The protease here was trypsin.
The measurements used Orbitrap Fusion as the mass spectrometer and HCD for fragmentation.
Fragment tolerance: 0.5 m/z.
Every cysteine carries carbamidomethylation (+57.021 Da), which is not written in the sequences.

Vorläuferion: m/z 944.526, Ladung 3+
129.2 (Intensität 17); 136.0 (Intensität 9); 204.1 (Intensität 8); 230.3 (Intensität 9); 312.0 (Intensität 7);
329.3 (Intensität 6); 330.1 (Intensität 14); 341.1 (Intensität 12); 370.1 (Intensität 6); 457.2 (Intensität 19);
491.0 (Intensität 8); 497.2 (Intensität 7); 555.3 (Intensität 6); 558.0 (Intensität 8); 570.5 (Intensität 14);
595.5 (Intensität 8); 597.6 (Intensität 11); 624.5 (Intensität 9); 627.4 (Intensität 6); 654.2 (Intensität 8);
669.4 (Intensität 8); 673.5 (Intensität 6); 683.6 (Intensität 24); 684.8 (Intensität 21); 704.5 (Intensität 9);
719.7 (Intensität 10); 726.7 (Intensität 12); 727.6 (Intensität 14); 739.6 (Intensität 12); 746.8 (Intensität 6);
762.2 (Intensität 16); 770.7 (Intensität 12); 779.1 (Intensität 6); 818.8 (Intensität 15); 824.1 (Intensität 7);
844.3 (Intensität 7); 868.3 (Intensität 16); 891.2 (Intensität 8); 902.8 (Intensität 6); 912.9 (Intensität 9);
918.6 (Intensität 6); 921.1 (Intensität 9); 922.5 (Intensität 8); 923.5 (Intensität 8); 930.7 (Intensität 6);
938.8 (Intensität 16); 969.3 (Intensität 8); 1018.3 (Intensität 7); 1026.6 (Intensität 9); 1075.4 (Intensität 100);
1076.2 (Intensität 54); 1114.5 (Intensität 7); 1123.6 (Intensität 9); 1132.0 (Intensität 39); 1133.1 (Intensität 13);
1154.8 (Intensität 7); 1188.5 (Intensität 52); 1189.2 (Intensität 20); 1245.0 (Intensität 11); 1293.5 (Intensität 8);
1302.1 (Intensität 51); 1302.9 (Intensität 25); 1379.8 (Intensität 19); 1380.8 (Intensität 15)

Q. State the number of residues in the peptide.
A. 28 residues long.

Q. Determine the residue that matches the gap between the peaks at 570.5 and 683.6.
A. The two peaks differ by 113.1; this matches leucine or isoleucine (L/I), residue mass 113.1.

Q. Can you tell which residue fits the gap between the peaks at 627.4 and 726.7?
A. The residue matching the gap of 99.3 is valine (V), residue mass 99.1.

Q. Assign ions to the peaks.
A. 627.4 (y7), 726.7 (y8 +V), 1154.8 (y12), 1379.8 (y14 +PQ), 918.6 (y18^2+), 969.3 (y19^2+ +T), 1026.6 (y20^2+ +D), 1075.4 (y21^2+ +P), 1132.0 (y22^2+ +I), 1245.0 (y24^2+ +II), 1302.1 (y26^2+ +GG), 868.3 (y26^3+), 230.3 (b2 +TK), 570.5 (b6), 683.6 (b7 +I), 923.5 (b18-18^2+), 457.2 (y5 or b5), 1188.5 (b23^2+ or y23^2+), 938.8 (p-18^3+), 1380.8 (y14 13C)

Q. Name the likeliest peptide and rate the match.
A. TKGGIIIPDTAKEKPQEGEIVAVGPGAR (prob. 0.99)

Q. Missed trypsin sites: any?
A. Missed sites: 2, after K2 and K12.

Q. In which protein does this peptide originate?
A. Co-chaperonin GroES (groS, A0A2N9AI53), residues 42 to 69; it is shared, with other genes numbering 1.

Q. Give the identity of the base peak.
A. Peak at m/z 1075.4, assigned y21^2+: the last 21 residues (PDTAKEKPQEGEIVAVGPGAR), charge 2+.

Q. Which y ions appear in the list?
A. y7, y8, y12, y14, y18, y19, y20, y21, y22, y24 and y26.